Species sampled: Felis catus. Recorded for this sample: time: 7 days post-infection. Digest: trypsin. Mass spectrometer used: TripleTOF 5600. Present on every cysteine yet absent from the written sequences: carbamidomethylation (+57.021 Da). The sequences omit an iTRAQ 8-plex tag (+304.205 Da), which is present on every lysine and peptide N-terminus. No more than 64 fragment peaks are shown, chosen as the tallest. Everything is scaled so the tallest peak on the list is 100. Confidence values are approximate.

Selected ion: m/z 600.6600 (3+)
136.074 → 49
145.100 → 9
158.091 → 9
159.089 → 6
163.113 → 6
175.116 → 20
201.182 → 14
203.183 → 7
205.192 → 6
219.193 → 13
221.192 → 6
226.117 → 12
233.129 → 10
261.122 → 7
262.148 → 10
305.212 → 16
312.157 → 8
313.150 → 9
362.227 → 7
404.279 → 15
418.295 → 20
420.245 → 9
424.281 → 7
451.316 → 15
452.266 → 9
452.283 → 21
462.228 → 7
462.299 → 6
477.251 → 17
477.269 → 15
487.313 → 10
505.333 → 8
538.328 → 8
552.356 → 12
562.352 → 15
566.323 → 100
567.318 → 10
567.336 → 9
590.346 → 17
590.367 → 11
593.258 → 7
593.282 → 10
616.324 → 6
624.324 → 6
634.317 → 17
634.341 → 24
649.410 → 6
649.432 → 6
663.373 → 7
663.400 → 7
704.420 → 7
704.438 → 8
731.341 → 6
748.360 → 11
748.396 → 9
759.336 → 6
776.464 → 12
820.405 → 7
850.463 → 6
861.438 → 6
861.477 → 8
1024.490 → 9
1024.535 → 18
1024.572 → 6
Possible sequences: {"FNPLYLNPQSFR": "99%"}
PTMs: only the fixed ones
Formula: C78[13C]7H126N21[15N]O21
Monoisotopic mass: 1798.9673 Da
Error: -5.1 ppm
Bond coverage: 7 of 11
Protein: Peptidase M20 dimerisation domain-containing protein (PM20D1, A0ABI7XTH0)
Location: 451-462
Taxon: Felis catus
Order not fixed by the main ion series: Y5-L6, P8-F11
Identified fragments: {"136.074": "immonium Y", "158.091": "y1-17", "175.116": "y1", "305.212": "intact tag", "313.150": "internal PQS", "424.281": "a1", "452.283": "b1", "538.328": "a2", "566.323": "b2", "616.324": "y5-18", "634.341": "y5", "663.373": "b3", "731.341": "y6-17", "748.360": "y6", "776.464": "b4", "1024.535": "y8"}